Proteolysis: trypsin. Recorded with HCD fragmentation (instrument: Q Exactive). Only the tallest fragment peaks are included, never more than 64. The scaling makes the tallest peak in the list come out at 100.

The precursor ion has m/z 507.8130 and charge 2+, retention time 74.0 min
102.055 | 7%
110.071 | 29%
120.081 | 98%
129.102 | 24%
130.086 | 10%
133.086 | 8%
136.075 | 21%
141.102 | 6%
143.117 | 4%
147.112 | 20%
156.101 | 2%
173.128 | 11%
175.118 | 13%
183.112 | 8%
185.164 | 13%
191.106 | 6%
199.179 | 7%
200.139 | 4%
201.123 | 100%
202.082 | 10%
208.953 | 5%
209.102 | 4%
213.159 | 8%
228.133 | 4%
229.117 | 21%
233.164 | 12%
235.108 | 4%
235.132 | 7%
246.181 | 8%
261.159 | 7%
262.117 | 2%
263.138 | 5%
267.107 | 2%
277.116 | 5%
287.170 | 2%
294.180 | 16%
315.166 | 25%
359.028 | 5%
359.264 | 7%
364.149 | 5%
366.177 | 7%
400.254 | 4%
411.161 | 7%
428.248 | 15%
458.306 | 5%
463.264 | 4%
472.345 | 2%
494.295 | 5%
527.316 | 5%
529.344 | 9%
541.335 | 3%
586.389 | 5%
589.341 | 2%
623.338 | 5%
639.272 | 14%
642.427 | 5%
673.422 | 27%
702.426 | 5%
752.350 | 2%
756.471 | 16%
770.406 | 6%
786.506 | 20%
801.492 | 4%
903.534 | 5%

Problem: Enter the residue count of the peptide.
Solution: It has 9 residues.

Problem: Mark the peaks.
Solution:
* 147.112 = y1 +K
* 246.181 = y2 +V
* 359.264 = y3 +L
* 472.345 = y4 +L
* 586.389 = y5 +N
* 673.422 = y6 +S
* 786.506 = y7 +I
* 229.117 = b2 +DL
* 129.102 = y1-H2O
* 130.086 = y1-NH3
* 201.123 = a2
* 315.166 = internal ISN
* 428.248 = internal LISN

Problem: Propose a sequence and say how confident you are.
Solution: DLISNLLVK
Probability correct: 99%

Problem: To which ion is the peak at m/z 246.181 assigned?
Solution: The identity of the m/z 246.181 peak is y2: the last 2 residues (VK), charge 1+.

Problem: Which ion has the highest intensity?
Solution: What appears at m/z 201.123 is a2, namely the first 2 residues (DL), charge 1+, minus CO.

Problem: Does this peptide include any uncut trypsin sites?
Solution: No.

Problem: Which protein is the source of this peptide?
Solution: non-specific serine/threonine protein kinase (Lk6, Q94548), residues 378 to 386.